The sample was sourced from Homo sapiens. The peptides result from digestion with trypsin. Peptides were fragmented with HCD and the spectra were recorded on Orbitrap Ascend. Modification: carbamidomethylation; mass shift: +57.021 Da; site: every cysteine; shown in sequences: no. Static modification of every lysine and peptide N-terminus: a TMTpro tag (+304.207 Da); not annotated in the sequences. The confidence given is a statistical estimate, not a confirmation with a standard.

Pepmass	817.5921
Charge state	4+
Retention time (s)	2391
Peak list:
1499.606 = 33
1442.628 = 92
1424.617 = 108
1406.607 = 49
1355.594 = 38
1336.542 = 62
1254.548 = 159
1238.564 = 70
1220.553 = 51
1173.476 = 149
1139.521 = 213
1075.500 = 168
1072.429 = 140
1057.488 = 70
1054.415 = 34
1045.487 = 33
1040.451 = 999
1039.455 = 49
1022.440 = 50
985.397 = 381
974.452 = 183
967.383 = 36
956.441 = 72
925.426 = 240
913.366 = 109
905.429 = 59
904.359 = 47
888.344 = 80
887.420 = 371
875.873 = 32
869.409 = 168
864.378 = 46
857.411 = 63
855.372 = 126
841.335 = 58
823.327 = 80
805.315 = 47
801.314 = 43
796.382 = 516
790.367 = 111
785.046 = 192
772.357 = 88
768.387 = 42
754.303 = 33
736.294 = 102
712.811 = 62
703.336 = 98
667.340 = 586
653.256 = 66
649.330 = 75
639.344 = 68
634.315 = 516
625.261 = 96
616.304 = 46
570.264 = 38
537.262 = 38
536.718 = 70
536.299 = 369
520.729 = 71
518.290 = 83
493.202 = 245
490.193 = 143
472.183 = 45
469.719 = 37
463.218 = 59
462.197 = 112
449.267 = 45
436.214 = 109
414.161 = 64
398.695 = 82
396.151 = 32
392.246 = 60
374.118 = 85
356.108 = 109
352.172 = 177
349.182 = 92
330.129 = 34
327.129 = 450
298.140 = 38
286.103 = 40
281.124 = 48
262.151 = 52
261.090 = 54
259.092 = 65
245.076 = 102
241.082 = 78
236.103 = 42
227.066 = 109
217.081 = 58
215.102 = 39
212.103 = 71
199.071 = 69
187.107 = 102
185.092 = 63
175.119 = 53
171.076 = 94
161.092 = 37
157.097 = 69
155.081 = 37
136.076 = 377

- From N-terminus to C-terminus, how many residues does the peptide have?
  Residue count: 28.

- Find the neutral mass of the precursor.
  Computed: 3266.339 Da. Method: (m/z − 1.00728) × 4.

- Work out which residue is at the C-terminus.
  R = arginine.

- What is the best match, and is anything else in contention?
  SGSMEEDVDTSPGGDYYTSPSS(ph)PTSSSR, probability 99%

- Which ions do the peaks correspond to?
  136.076 -> immonium Y; 155.081 -> int. PG; 157.097 -> int. SP-CO; 175.119 -> y1+; 185.092 -> int. SP; 187.107 -> int. DV-CO; 199.071 -> int. DT-H2O; 212.103 -> int. PGG; 215.102 -> int. DV; 217.081 -> int. DT; 227.066 -> int. ED-H2O; 241.082 -> int. EE-H2O; 245.076 -> int. ED; 259.092 -> int. EE; 261.090 -> int. ME; 262.151 -> y2+; 327.129 -> int. PGGD; 330.129 -> int. DVD; 349.182 -> y3+; 352.172 -> y7-H3PO4++; 356.108 -> int. EED-H2O; 374.118 -> int. EED; 392.246 -> b1+; 436.214 -> y4+; 449.267 -> b2+; 490.193 -> int. PGGDY; 493.202 -> y9++; 518.290 -> b3-H2O+; 536.299 -> b3+; 536.718 -> y10++; 537.262 -> y5+; 616.304 -> y6-H2O+; 634.315 -> y6+; 639.344 -> a4+; 649.330 -> b4-H2O+; 653.256 -> int. PGGDYY; 667.340 -> b4+; 703.336 -> y7-H3PO4+; 768.387 -> a5+; 790.367 -> y8-H3PO4+; 796.382 -> b5+; 801.314 -> y7+; 864.378 -> y17-H3PO4++; 887.420 -> y9-H3PO4+; 888.344 -> y8+; 904.359 -> y17-H2O++; 913.366 -> y17++; 925.426 -> b6+; 967.383 -> y9-H2O+; 974.452 -> y10-H3PO4+; 985.397 -> y9+; 1022.440 -> b7-H2O+; 1040.451 -> b7+; 1054.415 -> y10-H2O+; 1072.429 -> y10+; 1075.500 -> y11-H3PO4+; 1139.521 -> b8+; 1173.476 -> y11+; 1238.564 -> y12-H3PO4+; 1254.548 -> b9+; 1336.542 -> y12+; 1355.594 -> b10+; 1424.617 -> b11-H2O+; 1442.628 -> b11+; 1499.606 -> y13+